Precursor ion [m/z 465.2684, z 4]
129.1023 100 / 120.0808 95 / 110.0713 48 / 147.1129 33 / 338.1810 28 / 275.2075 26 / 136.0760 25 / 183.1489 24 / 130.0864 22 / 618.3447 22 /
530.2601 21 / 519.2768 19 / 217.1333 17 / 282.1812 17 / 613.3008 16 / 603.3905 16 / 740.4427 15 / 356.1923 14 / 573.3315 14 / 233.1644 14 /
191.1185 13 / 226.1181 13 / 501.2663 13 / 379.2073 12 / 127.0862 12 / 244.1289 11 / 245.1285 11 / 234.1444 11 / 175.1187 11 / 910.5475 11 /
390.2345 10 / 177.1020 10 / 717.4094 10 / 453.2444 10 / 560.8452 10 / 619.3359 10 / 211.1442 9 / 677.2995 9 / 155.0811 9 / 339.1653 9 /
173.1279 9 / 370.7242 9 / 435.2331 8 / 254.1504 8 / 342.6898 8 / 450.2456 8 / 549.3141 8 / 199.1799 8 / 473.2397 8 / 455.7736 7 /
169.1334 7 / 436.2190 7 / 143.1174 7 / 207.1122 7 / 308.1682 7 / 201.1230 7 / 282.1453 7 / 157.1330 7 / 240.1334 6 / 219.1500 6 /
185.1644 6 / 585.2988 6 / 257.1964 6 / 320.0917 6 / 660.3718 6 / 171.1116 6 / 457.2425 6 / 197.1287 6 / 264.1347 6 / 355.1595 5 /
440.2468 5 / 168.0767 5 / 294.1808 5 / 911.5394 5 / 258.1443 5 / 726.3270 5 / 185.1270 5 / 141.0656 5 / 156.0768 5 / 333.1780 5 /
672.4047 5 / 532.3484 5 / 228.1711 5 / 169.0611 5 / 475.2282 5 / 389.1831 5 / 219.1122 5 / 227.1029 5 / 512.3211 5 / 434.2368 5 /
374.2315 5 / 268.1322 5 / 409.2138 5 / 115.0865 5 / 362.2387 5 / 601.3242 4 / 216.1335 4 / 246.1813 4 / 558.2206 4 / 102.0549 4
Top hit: QGLGPPSTPIAVHAAVKSK - 99%
Mods: none | Mass error: -1.5 ppm | Cleavages seen: 11 of 18
Assignments:
y1: 147.1129
y2: 234.1444
y3: 362.2387
y5: 532.3484
y6: 603.3905
y7: 740.4427
y7^2: 370.7242
y9: 910.5475
y9^2: 455.7736
y10^2: 512.3211
y11^2: 560.8452
y11^3: 374.2315
b4: 356.1923
b5: 453.2444
y1-H2O: 129.1023
y1-NH3: 130.0864
y2-H2O: 216.1335
b2-H2O: 168.0767
b2-NH3: 169.0611
b3-NH3: 282.1453
b4-H2O: 338.1810
b4-NH3: 339.1653
b5-H2O: 435.2331
b5-NH3: 436.2190
b13-H2O^2: 619.3359
internal-PIA: 282.1812
internal-AVHA: 379.2073
imm. H: 110.0713

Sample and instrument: Sample details: run type: standard. Dissociation method: HCD. The peptides are synthetic standards.